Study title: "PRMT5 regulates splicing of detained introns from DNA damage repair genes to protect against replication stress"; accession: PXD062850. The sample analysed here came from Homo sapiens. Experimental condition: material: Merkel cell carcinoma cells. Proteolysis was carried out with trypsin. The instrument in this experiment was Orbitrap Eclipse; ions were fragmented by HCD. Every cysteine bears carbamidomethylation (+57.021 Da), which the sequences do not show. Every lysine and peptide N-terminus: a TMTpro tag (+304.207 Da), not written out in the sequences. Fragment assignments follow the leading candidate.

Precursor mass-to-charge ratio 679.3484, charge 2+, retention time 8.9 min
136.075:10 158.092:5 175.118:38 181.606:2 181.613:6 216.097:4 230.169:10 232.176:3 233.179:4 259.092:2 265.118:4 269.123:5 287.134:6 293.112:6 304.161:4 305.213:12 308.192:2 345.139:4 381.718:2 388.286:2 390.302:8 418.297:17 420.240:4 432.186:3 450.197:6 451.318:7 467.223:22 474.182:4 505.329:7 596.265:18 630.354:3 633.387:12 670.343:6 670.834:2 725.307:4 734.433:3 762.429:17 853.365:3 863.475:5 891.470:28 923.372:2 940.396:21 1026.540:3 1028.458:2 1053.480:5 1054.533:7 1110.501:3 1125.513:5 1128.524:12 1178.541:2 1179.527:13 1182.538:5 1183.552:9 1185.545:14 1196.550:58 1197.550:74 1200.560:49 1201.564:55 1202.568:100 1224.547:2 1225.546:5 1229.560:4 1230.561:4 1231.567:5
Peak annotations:
y1+: 175.118
y2+: 304.161
y3+: 467.223
y4+: 596.265
y5+: 725.307
y6+: 853.365
y7+: 940.396
b1+: 418.297
b2+: 505.329
b3+: 633.387
b4+: 762.429
b5+: 891.470
b6+: 1054.533
y1-NH3+: 158.092
y2-NH3+: 287.134
y3-NH3+: 450.197
y7-NH3+: 923.372
a1+: 390.302
a4+: 734.433
a5+: 863.475
a6+: 1026.540
parent-H2O++: 670.343
parent-NH3++: 670.834
SQE internal: 345.139
SQEE internal: 474.182
imm. Y: 136.075
intact tag: 305.213
Potential peptides:
1. LSQEEYER (firm)
Modifications: only the fixed ones
Molecular formula: C52[13C]7H93N13[15N]2O21
Intensity explained: 36%
Bond coverage: 7 of 7
Observed mass: 1356.682 Da